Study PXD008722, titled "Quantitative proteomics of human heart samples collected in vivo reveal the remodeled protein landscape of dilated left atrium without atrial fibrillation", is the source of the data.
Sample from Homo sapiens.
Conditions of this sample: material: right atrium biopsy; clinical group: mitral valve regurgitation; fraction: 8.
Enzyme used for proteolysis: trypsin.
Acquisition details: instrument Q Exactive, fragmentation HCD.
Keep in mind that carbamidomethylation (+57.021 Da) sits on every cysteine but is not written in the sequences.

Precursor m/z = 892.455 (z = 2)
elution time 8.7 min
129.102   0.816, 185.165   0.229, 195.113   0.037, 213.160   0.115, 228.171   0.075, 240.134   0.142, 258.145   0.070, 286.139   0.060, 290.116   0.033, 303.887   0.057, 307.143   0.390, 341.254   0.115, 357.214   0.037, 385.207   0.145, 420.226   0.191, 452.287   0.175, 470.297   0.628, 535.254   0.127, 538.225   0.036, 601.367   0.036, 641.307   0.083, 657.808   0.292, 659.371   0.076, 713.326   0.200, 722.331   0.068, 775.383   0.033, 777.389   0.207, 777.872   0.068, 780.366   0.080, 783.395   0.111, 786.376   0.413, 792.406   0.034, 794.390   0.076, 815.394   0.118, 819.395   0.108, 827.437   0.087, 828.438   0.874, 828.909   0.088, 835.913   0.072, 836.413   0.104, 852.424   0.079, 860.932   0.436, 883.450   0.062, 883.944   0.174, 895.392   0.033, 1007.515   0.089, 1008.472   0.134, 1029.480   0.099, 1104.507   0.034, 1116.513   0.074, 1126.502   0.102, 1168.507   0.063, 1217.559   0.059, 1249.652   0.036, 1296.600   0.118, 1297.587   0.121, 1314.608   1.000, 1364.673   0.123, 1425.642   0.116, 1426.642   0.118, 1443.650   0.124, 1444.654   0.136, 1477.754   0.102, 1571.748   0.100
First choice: IVKEPTSHDNKDICK
Assignment confidence: high, 99%
Modified residues: only the fixed ones | Molecular formula: C75H126N22O26S | Calculated monoisotopic mass: 1782.8934 Da | Matched intensity: 73% | Cleavages seen: 12 of 14 | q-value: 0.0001 | Protein: E3 SUMO-protein ligase RanBP2 (RANBP2, P49792) | Protein's organism: Homo sapiens | Precursor neutral mass: 1782.895 Da
Ions assigned:
129.102   0.816 (y1-H2O), 185.165   0.229 (a2), 195.113   0.037 (?), 213.160   0.115 (b2), 228.171   0.075 (internal VK), 240.134   0.142 (internal KE-H2O), 258.145   0.070 (internal KE), 286.139   0.060 (internal PTS), 290.116   0.033 (y2-NH3), 303.887   0.057 (?), 307.143   0.390 (y2), 341.254   0.115 (b3), 357.214   0.037 (internal VKE), 385.207   0.145 (?), 420.226   0.191 (y3), 452.287   0.175 (b4-H2O), 470.297   0.628 (b4), 535.254   0.127 (y4), 538.225   0.036 (internal PTSHD), 601.367   0.036 (?), 641.307   0.083 (?), 657.808   0.292 (y11^2), 659.371   0.076 (?), 713.326   0.200 (y12-H2O^2), 722.331   0.068 (y12^2), 775.383   0.033 (?), 777.389   0.207 (y6), 777.872   0.068 (y13-NH3^2), 780.366   0.080 (?), 783.395   0.111 (?), 786.376   0.413 (y13^2), 792.406   0.034 (?), 794.390   0.076 (?), 815.394   0.118 (?), 819.395   0.108 (b14^2), 827.437   0.087 (?), 828.438   0.874 (?), 828.909   0.088 (?), 835.913   0.072 (y14^2), 836.413   0.104 (y14^2 13C), 852.424   0.079 (?), 860.932   0.436 (?), 883.450   0.062 (parent-H2O^2), 883.944   0.174 (parent-NH3^2), 895.392   0.033 (?), 1007.515   0.089 (b9), 1008.472   0.134 (?), 1029.480   0.099 (y8), 1104.507   0.034 (?), 1116.513   0.074 (y9), 1126.502   0.102 (?), 1168.507   0.063 (?), 1217.559   0.059 (y10), 1249.652   0.036 (b11), 1296.600   0.118 (y11-H2O), 1297.587   0.121 (y11-NH3), 1314.608   1.000 (y11), 1364.673   0.123 (b12), 1425.642   0.116 (y12-H2O), 1426.642   0.118 (y12-H2O 13C), 1443.650   0.124 (y12), 1444.654   0.136 (y12 13C), 1477.754   0.102 (b13), 1571.748   0.100 (y13)